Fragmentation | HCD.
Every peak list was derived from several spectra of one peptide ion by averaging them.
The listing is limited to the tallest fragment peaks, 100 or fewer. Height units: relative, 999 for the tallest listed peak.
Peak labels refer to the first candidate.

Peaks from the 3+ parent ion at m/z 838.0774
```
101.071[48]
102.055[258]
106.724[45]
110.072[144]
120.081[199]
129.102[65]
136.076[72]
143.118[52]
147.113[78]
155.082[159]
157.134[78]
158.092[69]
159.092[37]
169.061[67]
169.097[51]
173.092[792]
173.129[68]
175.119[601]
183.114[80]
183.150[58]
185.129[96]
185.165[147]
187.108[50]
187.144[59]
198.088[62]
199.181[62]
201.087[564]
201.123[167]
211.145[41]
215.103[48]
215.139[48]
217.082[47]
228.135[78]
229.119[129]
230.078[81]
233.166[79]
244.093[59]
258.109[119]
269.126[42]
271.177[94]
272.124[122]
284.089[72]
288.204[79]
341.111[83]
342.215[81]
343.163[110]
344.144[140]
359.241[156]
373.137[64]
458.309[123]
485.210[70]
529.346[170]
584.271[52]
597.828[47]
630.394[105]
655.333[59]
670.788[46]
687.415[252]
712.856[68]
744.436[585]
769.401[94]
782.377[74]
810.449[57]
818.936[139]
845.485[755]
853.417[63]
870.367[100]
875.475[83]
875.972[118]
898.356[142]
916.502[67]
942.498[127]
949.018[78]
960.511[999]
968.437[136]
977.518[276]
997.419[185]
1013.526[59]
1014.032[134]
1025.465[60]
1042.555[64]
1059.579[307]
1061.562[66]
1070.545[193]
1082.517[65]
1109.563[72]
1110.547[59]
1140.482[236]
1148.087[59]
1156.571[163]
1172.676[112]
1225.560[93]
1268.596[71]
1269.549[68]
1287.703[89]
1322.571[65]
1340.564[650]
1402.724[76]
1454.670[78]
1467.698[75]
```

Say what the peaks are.
  175.119 y1 +R
  288.204 y2 +I
  359.241 y3 +A
  458.309 y4 +V
  529.346 y5 +A
  630.394 y6 +T
  687.415 y7 +G
  744.436 y8 +G
  845.485 y9 +T
  960.511 y10 +D
  1059.579 y11 +V
  1172.676 y12 +L
  712.856 y14 2+ +DD(na)
  769.401 y15 2+ +I
  818.936 y16 2+ +V
  875.475 y17 2+ +I
  977.518 y19 2+ +GF
  1070.545 y21 2+ +GE
  1156.571 y23 2+ +GD
  201.087 b2 +AE
  258.109 b3 +G
  373.137 b4 +D
  1340.564 b13
  158.092 y1-NH3
  271.177 y2-NH3
  342.215 y3-NH3
  942.498 y10-H2O
  1042.555 y11-NH3
  173.092 a2
  157.134 int(AI-CO)
  185.129 int(AI)
  187.108 int(VD-CO)
  201.123 int(ID-CO)
  215.103 int(VD)
  217.082 int(DT)
  229.119 int(ID)
  230.078 int(GDG)
  244.093 int(GEG)
  102.055 immonium E
  120.081 immonium F
  875.972 y17 2+ isotope

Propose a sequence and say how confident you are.
AEGDGEGFIVIDDLVDTGGTAVAIR with a sodium ion in place of a proton (+21.982 Da); the site is not settled [0.99]

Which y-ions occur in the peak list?
y1, y2, y3, y4, y5, y6, y7, y8, y9, y10, y11, y12, y14, y15, y16, y17, y19, y21 and y23.

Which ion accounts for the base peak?
Ion: y10. m/z: 960.511. Corresponds to the last 10 residues (DTGGTAVAIR), charge 1+.

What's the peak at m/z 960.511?
Peak at m/z 960.511, assigned y10: the last 10 residues (DTGGTAVAIR), charge 1+.

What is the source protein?
Xanthine-guanine phosphoribosyltransferase (gpt, P0A9M5), residues 77 to 101.